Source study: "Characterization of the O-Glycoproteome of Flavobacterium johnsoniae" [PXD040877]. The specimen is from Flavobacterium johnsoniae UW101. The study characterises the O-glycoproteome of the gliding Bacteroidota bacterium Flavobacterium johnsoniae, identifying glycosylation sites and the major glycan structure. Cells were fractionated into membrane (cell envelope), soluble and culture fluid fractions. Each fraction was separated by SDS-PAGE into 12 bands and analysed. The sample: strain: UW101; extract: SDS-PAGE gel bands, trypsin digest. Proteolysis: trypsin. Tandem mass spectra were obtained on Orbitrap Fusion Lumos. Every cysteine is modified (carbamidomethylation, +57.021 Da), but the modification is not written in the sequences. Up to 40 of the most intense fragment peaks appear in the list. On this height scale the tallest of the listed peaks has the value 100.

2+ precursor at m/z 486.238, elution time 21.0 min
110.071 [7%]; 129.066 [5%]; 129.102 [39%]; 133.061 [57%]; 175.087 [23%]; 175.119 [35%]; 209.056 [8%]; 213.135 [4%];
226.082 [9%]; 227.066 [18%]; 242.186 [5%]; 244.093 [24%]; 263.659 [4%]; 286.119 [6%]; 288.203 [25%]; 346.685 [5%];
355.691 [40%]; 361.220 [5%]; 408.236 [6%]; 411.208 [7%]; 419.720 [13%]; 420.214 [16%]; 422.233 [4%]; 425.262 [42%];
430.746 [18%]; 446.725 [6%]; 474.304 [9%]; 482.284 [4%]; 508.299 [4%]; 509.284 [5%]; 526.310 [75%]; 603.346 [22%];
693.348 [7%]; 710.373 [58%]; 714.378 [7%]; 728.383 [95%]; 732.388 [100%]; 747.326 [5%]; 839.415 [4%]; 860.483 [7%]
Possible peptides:
- DQW(ox)THLR: high, 90%
Modifications: oxidation on W3
Monoisotopic mass: 970.4621 Da
Explained intensity: 57%
Cleavages seen: 5 of 6
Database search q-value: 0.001
Taxon: Flavobacterium johnsoniae
Order not fixed by the main ion series: D1-Q2
Peaks accounted for:
110.071 [7%] imm(H); 129.066 [5%] ?; 129.102 [39%] ?; 133.061 [57%] ?; 175.087 [23%] ?; 175.119 [35%] y1; 209.056 [8%] ?; 213.135 [4%] ?;
226.082 [9%] b2-H2O; 227.066 [18%] b2-NH3; 242.186 [5%] ?; 244.093 [24%] b2; 263.659 [4%] y4 2+; 286.119 [6%] ?; 288.203 [25%] y2; 346.685 [5%] ?;
355.691 [40%] y5-H2O 2+; 361.220 [5%] ?; 408.236 [6%] y3-NH3; 411.208 [7%] ?; 419.720 [13%] y6-H2O 2+; 420.214 [16%] y6-NH3 2+; 422.233 [4%] ?; 425.262 [42%] y3;
430.746 [18%] ?; 446.725 [6%] ?; 474.304 [9%] ?; 482.284 [4%] ?; 508.299 [4%] y4-H2O; 509.284 [5%] y4-NH3; 526.310 [75%] y4; 603.346 [22%] ?;
693.348 [7%] ?; 710.373 [58%] y5-H2O; 714.378 [7%] ?; 728.383 [95%] y5; 732.388 [100%] ?; 747.326 [5%] ?; 839.415 [4%] y6-NH3; 860.483 [7%] ?